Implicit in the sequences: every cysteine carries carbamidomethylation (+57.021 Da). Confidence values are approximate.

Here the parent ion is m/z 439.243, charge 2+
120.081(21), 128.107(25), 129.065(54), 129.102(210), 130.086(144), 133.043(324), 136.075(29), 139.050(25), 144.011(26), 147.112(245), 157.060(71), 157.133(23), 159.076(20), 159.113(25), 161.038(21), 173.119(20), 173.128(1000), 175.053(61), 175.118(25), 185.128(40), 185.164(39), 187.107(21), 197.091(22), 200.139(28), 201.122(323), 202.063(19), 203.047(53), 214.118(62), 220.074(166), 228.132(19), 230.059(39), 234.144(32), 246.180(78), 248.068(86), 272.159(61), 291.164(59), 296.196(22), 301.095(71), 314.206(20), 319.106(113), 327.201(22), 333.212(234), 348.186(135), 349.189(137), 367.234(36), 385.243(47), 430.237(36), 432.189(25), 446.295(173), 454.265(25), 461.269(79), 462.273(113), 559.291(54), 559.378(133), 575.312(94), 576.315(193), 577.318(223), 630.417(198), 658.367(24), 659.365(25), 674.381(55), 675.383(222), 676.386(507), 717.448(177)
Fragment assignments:
y_1: 147.11
y_2: 246.18
y_3: 333.21
y_4: 446.30
y_5: 559.38
y_6: 630.42
y_7: 717.45
b_2: 248.07
b_3: 319.11
b_4: 432.19
y_1-H2O: 129.10
y_1-NH3: 130.09
b_2-H2O: 230.06
b_3-H2O: 301.10
a_1: 133.04
a_2: 220.07
precursor-H2O^2: 430.24
internal SAL: 272.16
internal LLS-H2O: 296.20
internal LLS: 314.21
internal SALL: 385.24
Top hit: CSALLSVK (confidence 99%)
Explained intensity: 39%
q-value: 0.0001
Order not shown by the fragments: none

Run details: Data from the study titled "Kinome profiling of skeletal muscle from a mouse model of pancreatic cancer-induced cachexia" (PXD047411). The analysed material came from Mus musculus. Sample details: strain: C57BL/6J; material: quadriceps muscle; extract: multiplexed kinase inhibitor bead enrichment. Proteolysis was carried out with trypsin. Which instrument and fragmentation? Q Exactive HF and HCD.